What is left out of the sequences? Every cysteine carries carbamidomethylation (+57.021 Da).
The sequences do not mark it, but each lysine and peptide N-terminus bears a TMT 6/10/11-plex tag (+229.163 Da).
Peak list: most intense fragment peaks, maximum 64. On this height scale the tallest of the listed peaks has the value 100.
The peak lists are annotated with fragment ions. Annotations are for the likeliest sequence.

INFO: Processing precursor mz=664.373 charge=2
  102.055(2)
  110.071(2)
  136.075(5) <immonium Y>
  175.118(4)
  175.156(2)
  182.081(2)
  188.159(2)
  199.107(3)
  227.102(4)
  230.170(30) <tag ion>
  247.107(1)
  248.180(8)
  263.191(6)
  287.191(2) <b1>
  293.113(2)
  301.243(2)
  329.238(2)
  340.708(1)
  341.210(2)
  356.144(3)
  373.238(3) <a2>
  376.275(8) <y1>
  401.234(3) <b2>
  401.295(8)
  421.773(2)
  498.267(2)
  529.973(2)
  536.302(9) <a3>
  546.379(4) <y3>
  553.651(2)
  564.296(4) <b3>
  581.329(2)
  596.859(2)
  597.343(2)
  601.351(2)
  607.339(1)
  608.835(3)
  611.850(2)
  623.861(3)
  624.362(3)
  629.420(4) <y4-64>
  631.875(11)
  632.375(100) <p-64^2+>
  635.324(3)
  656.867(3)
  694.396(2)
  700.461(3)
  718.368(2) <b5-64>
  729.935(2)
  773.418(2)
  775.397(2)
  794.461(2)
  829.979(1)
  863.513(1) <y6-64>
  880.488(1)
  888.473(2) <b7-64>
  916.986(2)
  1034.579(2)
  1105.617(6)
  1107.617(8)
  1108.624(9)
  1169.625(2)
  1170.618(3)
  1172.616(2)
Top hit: GNYAM(ox)GLK
Chance of being right: 90%
Molecular formula: C53[13C]8H100N12[15N]2O16S | Intensity explained: 54% | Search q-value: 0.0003 | From protein: Large ribosomal subunit protein uL5 (rplE, A0A222ETJ1) | Taxon: Qipengyuania flava | Measured neutral mass: 1326.731 Da | Order not fixed by the main ion series: A4-M5, G6-L7

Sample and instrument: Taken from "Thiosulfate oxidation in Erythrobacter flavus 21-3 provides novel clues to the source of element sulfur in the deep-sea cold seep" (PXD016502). The sample comes from Qipengyuania flava. Sample details: strain: 21-3; genome: CP032228; material: cells; genotype: wild type; medium: 2216E marine broth in artificial seawater. Enzyme: trypsin. Spectra from Q Exactive Plus, fragmentation method HCD.